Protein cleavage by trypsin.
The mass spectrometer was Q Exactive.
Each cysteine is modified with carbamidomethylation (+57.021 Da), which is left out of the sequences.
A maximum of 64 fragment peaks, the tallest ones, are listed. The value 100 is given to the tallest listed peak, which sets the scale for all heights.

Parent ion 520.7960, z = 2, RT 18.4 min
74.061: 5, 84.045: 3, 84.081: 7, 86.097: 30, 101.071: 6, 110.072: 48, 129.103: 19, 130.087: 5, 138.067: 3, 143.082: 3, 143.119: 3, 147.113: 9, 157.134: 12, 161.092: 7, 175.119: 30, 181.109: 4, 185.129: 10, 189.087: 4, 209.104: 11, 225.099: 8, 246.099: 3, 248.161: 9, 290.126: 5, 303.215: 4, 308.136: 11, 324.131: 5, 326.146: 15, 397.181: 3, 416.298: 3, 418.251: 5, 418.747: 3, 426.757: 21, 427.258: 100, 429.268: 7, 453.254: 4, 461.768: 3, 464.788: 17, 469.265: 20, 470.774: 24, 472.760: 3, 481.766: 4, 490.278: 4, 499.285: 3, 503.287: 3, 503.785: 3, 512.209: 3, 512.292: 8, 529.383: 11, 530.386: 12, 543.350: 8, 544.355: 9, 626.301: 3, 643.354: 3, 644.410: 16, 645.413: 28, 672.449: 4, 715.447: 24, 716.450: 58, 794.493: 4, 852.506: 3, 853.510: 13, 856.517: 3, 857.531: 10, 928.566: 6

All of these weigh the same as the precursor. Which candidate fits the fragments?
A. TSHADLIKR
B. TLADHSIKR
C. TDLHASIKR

A fits best. Counting the matched b and y ions gives 12 for A, 3 for B and 3 for C.

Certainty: very strong
Fragment ions: 175.119 y1, 303.215 y2, 416.298 y3, 529.383 y4, 644.410 y5, 715.447 y6, 852.506 y7, 426.757 y7++, 189.087 b2, 326.146 b3, 397.181 b4, 512.209 b5, 308.136 b3-H2O, 74.061 a1, 161.092 a2, 324.131 internal-HAD, 84.081 K-NH3 immonium, 86.097 L/I immonium, 110.072 H immonium